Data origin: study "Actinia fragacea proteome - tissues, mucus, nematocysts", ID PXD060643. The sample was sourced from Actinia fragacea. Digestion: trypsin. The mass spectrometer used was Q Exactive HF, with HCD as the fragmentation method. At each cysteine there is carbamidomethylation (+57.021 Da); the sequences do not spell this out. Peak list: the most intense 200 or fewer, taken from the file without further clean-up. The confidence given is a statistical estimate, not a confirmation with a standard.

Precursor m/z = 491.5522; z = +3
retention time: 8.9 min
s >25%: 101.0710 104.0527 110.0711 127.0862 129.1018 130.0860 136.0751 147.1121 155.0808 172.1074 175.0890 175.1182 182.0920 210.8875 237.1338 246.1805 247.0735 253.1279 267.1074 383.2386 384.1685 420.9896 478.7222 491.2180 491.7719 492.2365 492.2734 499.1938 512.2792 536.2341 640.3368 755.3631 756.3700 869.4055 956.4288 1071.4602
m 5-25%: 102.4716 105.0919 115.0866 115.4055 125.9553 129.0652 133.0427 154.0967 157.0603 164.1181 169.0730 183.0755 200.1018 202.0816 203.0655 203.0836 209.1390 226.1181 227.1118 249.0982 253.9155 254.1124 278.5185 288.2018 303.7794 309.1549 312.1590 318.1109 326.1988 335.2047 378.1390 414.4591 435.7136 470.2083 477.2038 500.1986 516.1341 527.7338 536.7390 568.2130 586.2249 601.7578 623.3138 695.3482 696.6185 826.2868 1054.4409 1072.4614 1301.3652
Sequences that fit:
1. QAAMDSNDQEHVK, 0.99
Chemical formula: C58H93N19O24S
Monoisotopic mass: 1471.6362 Da
Mass error: -0.9 ppm
Share of listed intensity explained: 60%
Bonds covered: 11 of 12
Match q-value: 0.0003
Peak labels: 101.0710 is a1, 104.0527 is imm. M, 110.0711 is imm. H, 129.1018 is y1-H2O, 130.0860 is y1-NH3, 147.1121 is y1, 172.1074 is a2, 175.0890 is internal AM-CO, 182.0920 is b2-H2O, 183.0755 is b2-NH3, 200.1018 is b2, 202.0816 is internal SN, 203.0655 is internal DS, 203.0836 is internal AM, 209.1390 is internal HV-CO, 237.1338 is internal HV, 246.1805 is y2, 247.0735 is internal MD, 249.0982 is internal EH-H2O, 253.1279 is b3-H2O, 254.1124 is b3-NH3, 267.1074 is internal EH, 312.1590 is y5-NH3(2+), 318.1109 is internal AMD, 383.2386 is y3, 384.1685 is b4-H2O, 470.2083 is y8-NH3(2+), 478.7222 is y8(2+), 499.1938 is b5-H2O, 500.1986 is b5-H2O M+1, 512.2792 is y4, 536.2341 is y9(2+), 536.7390 is y9(2+) M+1, 586.2249 is b6-H2O, 601.7578 is y10(2+), 623.3138 is y5-NH3, 640.3368 is y5, 755.3631 is y6, 756.3700 is y6 M+1, 869.4055 is y7, 956.4288 is y8, 1054.4409 is y9-NH3, 1071.4602 is y9, 1072.4614 is y9 M+1